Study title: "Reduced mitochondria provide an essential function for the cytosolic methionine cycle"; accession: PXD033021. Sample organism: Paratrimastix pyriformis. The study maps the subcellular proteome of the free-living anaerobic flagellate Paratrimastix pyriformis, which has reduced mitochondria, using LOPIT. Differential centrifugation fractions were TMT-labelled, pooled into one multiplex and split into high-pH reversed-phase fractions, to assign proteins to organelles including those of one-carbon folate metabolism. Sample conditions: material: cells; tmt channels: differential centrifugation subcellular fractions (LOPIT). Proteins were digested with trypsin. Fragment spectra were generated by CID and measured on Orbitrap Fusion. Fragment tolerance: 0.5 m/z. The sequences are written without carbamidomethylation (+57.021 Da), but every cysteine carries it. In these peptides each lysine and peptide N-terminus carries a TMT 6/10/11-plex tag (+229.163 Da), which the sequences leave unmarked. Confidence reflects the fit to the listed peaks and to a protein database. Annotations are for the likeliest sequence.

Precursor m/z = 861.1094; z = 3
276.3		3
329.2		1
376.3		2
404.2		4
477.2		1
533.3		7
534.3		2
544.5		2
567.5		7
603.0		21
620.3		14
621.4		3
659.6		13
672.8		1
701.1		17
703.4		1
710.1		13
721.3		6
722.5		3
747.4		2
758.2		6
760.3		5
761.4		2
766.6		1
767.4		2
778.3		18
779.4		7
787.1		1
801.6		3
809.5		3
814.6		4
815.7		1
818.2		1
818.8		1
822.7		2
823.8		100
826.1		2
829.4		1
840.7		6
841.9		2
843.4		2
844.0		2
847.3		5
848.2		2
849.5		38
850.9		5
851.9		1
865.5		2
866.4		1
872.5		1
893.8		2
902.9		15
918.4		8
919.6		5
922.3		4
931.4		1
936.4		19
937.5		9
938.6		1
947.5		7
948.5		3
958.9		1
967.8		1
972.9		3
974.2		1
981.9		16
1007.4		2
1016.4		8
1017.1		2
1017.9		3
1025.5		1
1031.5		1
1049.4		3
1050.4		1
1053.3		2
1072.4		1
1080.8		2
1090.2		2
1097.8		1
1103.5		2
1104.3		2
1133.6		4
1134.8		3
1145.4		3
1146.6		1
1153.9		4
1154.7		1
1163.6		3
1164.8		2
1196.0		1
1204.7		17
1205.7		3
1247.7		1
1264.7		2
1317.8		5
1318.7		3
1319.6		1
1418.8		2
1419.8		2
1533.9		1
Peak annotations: 276.3 is y2, 404.2 is y3, 533.3 is y4, 534.3 is y4 isotope, 603.0 is b8++, 620.3 is y5, 621.4 is y5 isotope, 659.6 is b9++, 701.1 is b10-H2O++, 710.1 is b10++, 721.3 is y6, 747.4 is b4, 760.3 is y7-H2O, 761.4 is y7-H2O isotope, 778.3 is y7, 779.4 is y7 isotope, 814.6 is b12-H2O++, 823.8 is b12++, 847.3 is y8-H2O, 848.2 is y8-H2O isotope, 902.9 is b14++, 918.4 is y9-H2O or y17++, 936.4 is y9, 937.5 is y9 isotope, 947.5 is b6, 948.5 is b6 isotope, 981.9 is b16++, 1049.4 is y10, 1050.4 is y10 isotope, 1133.6 is b7, 1134.8 is b7 isotope, 1163.6 is y11, 1204.7 is b8, 1205.7 is b8 isotope, 1264.7 is y12, 1317.8 is b9, 1318.7 is b9 isotope, 1418.8 is b10, 1419.8 is b10 isotope
Rank 1: LQFEAEWALTNIASGTSEQTR, 99%
Modifications: only the fixed ones
Formula: C110[13C]4H178N29[15N]O38
Monoisotopic mass: 2580.3023 Da
Protein: Importin subunit alpha (PAPYR_148, A0ABQ8UV00)
Residues: 136-156
Precursor neutral mass: 2580.306 Da
Order not shown by the fragments: L1-E4, A5-E6, A13-S14, T20-R21